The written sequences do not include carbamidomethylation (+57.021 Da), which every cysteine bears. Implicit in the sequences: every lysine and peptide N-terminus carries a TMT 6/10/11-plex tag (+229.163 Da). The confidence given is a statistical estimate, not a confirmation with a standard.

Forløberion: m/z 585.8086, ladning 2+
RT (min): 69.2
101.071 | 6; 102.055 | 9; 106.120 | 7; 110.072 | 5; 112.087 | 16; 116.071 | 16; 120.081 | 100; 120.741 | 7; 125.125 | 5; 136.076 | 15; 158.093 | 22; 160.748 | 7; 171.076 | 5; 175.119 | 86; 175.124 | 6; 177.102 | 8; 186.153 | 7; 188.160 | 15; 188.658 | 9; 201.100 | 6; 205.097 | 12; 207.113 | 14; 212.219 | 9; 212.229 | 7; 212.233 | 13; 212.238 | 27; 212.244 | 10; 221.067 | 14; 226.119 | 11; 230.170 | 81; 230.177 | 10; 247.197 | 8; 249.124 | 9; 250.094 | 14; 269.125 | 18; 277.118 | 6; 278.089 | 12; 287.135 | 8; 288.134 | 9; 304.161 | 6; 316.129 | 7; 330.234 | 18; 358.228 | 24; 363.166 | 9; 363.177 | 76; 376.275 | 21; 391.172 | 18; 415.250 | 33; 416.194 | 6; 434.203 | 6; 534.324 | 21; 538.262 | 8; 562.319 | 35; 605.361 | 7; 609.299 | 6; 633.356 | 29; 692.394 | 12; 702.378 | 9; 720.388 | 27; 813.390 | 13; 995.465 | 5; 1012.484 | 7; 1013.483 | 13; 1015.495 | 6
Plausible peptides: {"QGFASFER": "very high"}
Theoretical neutral mass: 1169.6032 Da; Explained intensity: 58%; Bond coverage: 7 of 7; Protein's organism: Drosophila melanogaster; Neutral mass: 1169.603 Da; Residues whose order the peaks leave open: none
Peak identities: 101.071 immonium Q | 102.055 immonium E | 112.087 immonium R-NH3 | 120.081 immonium F | 158.093 y1-NH3 | 175.119 y1 | 177.102 int. GF-CO | 205.097 int. GF | 230.170 whole tag | 249.124 int. FE-CO | 277.118 int. FE | 287.135 y2-NH3 | 304.161 y2 | 330.234 a1 | 358.228 b1 | 363.166 int. GFAS | 415.250 b2 | 434.203 y3-NH3 | 534.324 a3 | 538.262 y4 | 562.319 b3 | 605.361 a4 | 609.299 y5 | 633.356 b4 | 692.394 a5 | 702.378 b5-H2O | 720.388 b5 | 813.390 y7

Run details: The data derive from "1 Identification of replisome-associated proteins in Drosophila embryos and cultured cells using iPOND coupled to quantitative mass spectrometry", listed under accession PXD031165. The material is from Drosophila melanogaster. iPOND (isolation of proteins on nascent DNA) coupled to TMT quantitative proteomics was used to identify replication fork-associated proteins in post-MZT Drosophila embryos and cultured S2 cells. EdU pulse-labelled samples were compared with thymidine chase controls across biological replicates multiplexed in one TMT experiment per system. The sample: material: whole embryos; time: 3-5 h after egg laying (post-MZT); extract: iPOND streptavidin pull-down of EdU-labelled nascent chromatin; multiplexed conditions: EdU pulse and thymidine chase replicates. The peptides result from digestion with trypsin. Fragmentation used: HCD.